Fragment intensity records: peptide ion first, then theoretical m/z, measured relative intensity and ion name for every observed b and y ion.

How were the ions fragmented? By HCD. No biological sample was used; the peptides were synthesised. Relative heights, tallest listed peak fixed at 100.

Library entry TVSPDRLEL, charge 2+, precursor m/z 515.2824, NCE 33
928.510  2 = y8
898.463  2 = b8
829.441  100 = y7
769.420  1 = b7
742.409  38 = y6
656.336  1 = b6
645.357  7 = y5
530.330  9 = y4
449.735  1 = b8^2
415.224  5 = y7^2
385.214  1 = b7^2
385.208  1 = b4
374.229  1 = y3
371.708  22 = y6^2
288.155  9 = b3
261.145  1 = y2
201.123  48 = b2
132.102  7 = y1

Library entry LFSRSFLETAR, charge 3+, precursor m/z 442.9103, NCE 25
851.477  2 = b7
823.431  1 = y7
738.393  11 = b6
607.320  99 = y10^2
591.325  3 = b5
589.330  6 = y5
533.786  100 = y9^2
490.764  1 = b8^2
490.270  2 = y8^2
476.246  17 = y4
369.700  2 = b6^2
347.204  11 = y3
295.169  1 = y5^2
261.160  6 = b2
246.156  1 = y2
175.119  4 = y1

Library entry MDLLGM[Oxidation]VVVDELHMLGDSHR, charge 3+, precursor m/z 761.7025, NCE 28
1309.595  2 = y11
1076.530  11 = y19^2
1019.016  10 = y18^2
962.474  35 = y17^2
952.442  4 = y8
905.932  100 = y16^2
877.422  17 = y15^2
815.383  2 = y7
803.904  8 = y14^2
754.370  8 = y13^2
704.836  5 = y12^2
684.342  6 = y6
655.301  1 = y11^2
571.258  4 = y5
530.264  2 = b5
514.237  1 = y4
473.243  5 = b4
399.210  7 = y3
360.159  52 = b3
247.075  28 = b2
175.119  8 = y1

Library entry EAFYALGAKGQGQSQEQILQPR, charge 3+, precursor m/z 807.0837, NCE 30
1468.750  17 = y13
1283.670  12 = y11
1110.082  9 = y20^2
1098.590  19 = y9
1036.548  30 = y19^2
1011.558  16 = y8
955.016  42 = y18^2
919.498  45 = y17^2
883.500  35 = y7
862.956  75 = y16^2
834.445  15 = y15^2
798.926  35 = y14^2
754.457  30 = y6
695.340  11 = b6
626.398  32 = y5
582.256  17 = b5
513.314  54 = y4
511.219  9 = b4
400.230  46 = y3
348.155  36 = b3
272.172  100 = y2
201.087  47 = b2
175.119  12 = y1

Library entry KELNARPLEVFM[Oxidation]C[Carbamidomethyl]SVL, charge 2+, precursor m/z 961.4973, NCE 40
1297.726  22 = b11
1150.658  39 = b10
1051.589  100 = b9
922.547  12 = b8
809.463  4 = b7
722.884  9 = b12^2
712.410  53 = b6
649.367  28 = b11^2
575.833  54 = b10^2
556.309  10 = b5
526.298  67 = b9^2
461.777  5 = b8^2
371.229  18 = b3
258.145  15 = b2
231.170  12 = y2
132.102  6 = y1

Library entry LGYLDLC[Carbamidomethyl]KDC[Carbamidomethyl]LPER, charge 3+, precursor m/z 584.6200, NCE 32
1305.593  12 = y10
1238.554  5 = b10
1190.566  9 = y9
1077.482  29 = y8
917.451  34 = y7
819.884  100 = y13^2
791.374  37 = y12^2
789.371  47 = b13^2
789.356  47 = y6
709.842  57 = y11^2
676.323  1 = b11^2
674.329  29 = y5
653.300  74 = y10^2
595.786  34 = y9^2
562.287  4 = b5
539.244  31 = y8^2
514.298  11 = y4
459.229  9 = y7^2
401.214  52 = y3
334.176  21 = b3
304.162  1 = y2
175.119  13 = y1
171.113  15 = b2

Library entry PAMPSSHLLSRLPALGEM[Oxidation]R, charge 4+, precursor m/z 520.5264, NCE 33
890.480  33 = y16^2
841.954  14 = y15^2
798.438  13 = y14^2
789.392  12 = y7
754.922  14 = y13^2
729.898  4 = b14^2
708.313  4 = b7
686.392  49 = y12^2
661.349  4 = y18^3
637.669  20 = y17^3
629.850  51 = y11^2
593.989  100 = y16^3
571.254  5 = b6
561.638  11 = y15^3
508.218  9 = y4
503.617  13 = y13^3
411.202  4 = b8^2
393.210  3 = b11^3
354.660  20 = b7^2
322.154  12 = y2
300.138  16 = b3
175.119  17 = y1
169.097  78 = b2

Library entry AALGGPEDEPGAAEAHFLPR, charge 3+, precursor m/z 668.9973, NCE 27
1165.611  30 = y11
875.413  100 = y17^2
869.463  11 = y7
846.902  48 = y16^2
818.392  90 = y15^2
769.865  13 = y14^2
705.344  23 = y13^2
647.831  13 = y12^2
596.304  20 = b7
583.309  89 = y11^2
385.256  11 = y3
370.208  10 = b5
313.187  15 = b4
272.172  15 = y2
256.166  17 = b3
175.119  24 = y1
143.081  19 = b2

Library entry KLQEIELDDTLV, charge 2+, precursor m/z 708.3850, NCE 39
1185.600  14 = b10
1084.552  47 = b9
969.525  41 = b8
854.498  44 = b7
741.414  100 = b6
612.372  82 = b5
593.304  9 = b10^2
499.287  49 = b4
485.266  6 = b8^2
370.245  49 = b3
242.186  22 = b2
231.170  78 = y2
118.086  27 = y1